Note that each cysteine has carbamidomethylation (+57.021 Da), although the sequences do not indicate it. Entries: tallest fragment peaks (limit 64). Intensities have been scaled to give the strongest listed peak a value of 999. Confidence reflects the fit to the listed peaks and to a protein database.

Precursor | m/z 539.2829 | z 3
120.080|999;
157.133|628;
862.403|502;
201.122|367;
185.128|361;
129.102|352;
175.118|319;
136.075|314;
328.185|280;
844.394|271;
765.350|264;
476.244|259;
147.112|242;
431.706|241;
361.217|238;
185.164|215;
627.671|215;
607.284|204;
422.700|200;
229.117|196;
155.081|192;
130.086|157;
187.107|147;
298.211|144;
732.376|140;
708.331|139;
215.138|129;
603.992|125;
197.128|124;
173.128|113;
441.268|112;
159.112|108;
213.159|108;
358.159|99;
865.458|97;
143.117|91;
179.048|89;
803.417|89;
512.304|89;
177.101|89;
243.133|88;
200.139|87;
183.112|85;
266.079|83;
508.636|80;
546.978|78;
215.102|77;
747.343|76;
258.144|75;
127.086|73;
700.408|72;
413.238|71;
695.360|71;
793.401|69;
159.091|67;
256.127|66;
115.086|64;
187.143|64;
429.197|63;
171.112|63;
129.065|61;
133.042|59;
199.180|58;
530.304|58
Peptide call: AILVDLEPGTMDSVR (prob. 0.80); else ALLVDLEPGTMDSVR (prob. 0.15)
Mass alone cannot separate the I and L versions.
Measured neutral mass: 1614.827 Da
Peak labels, taking the likeliest candidate:
  157.133 a2
  175.118 y1
  185.128 b2
  256.127 int(PGT)
  298.211 b3
  328.185 int(LVD)
  358.159 int(DLE)
  361.217 y3
  422.700 y8-H2O++
  431.706 y8++
  441.268 int(ILVD)
  476.244 y4
  512.304 b5
  607.284 y5
  708.331 y6
  747.343 y7-H2O
  765.350 y7
  844.394 y8-H2O
  862.403 y8

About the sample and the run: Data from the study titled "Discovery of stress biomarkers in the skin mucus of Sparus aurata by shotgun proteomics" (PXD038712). The material is from Sparus aurata. Conditions of this sample: material: skin mucus; treatment: hypoxia. Enzymatic digestion was performed using trypsin. Mass spectrometer: Q Exactive.